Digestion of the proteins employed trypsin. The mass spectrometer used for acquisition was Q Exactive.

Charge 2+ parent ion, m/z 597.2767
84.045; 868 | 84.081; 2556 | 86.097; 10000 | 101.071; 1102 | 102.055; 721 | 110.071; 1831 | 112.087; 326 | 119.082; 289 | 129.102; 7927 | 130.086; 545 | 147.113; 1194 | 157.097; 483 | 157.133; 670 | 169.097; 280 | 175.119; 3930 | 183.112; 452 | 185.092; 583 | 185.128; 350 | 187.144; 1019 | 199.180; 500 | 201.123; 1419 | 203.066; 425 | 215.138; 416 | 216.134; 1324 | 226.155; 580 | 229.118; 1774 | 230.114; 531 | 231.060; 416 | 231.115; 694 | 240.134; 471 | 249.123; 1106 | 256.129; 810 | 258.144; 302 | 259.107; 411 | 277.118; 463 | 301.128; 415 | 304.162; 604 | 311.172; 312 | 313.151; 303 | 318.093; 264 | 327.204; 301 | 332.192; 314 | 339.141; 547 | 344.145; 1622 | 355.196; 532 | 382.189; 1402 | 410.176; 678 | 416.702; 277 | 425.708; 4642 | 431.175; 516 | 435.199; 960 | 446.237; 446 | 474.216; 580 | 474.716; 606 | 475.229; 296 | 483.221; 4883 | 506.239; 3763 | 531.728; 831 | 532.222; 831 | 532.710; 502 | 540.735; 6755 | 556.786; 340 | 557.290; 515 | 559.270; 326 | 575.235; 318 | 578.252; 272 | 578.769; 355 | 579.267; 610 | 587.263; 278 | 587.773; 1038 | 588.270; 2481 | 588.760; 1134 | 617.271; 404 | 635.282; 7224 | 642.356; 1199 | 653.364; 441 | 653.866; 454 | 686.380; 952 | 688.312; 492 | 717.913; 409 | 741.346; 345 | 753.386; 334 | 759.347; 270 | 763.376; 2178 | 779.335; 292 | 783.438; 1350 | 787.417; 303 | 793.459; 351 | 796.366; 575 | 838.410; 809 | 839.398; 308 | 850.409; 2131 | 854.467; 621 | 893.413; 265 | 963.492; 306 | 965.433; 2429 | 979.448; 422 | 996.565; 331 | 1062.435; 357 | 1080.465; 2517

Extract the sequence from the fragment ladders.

The precursor ion at m/z 597.2767 carries charge 2+, so its neutral mass is 1192.539 Da.

y ladder (C-terminus first), start = water + proton (19.018):
y1 175.119: +156.101 = R
y2 304.162: +129.043 = E
y3 435.199: +131.037 = M
y4 506.239: +71.040 = A
y5 635.282: +129.043 = E
y6 763.376: +128.094 = K
y7 850.409: +87.033 = S
y8 965.433: +115.024 = D
y9 1080.465: +115.032 = D
Spacing between the final y ion and MH+: 113.08 = L/I

The b-ion series, read from the N-terminus, with a start of 1.007 (one proton):
b2 229.118: +228.111 = a gap consistent with D + L/I, or E + V, or M + P
b3 344.145: +115.027 = D
b4 431.175: +87.030 = S
b5 559.270: +128.095 = K
b6 688.312: +129.042 = E
b7 759.347: +71.035 = A
MH+ less water exceeds the last b ion by 416.19, corresponding to an unread stretch

Answer: the peptide is IDDSKEAMER, with calculated mass 1192.539 Da. The mass differences alone cannot distinguish L from I.

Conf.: confident
Peaks accounted for: y1 +R 175.119, y2 +E 304.162, y3 +M 435.199, y4 +A 506.239, y5 +E 635.282, y6 +K 763.376, y6^2 382.189, y7 +S 850.409, y7^2 425.708, y8 +D 965.433, y8^2 483.221, y9 +D 1080.465, y9^2 540.735, b2 +ID 229.118, b3 +D 344.145, b4 +S 431.175, b5 +K 559.270, b6 +E 688.312, b7 +A 759.347, y5-H2O 617.271, y7-H2O^2 416.702, y8-H2O^2 474.216, y9-H2O^2 531.728, y9-NH3^2 532.222, b7-H2O 741.346, a2 201.123, p-H2O^2 588.270, p-NH3^2 588.760, internal-DS 203.066, internal-SK 216.134, internal-DD 231.060, internal-KE-H2O 240.134, internal-KE 258.144, internal-DDS 318.093, immonium E-H2O 84.045, immonium K-NH3 84.081, immonium L/I 86.097, immonium E 102.055, immonium R-NH3 112.087, y8-H2O^2 iso1 474.716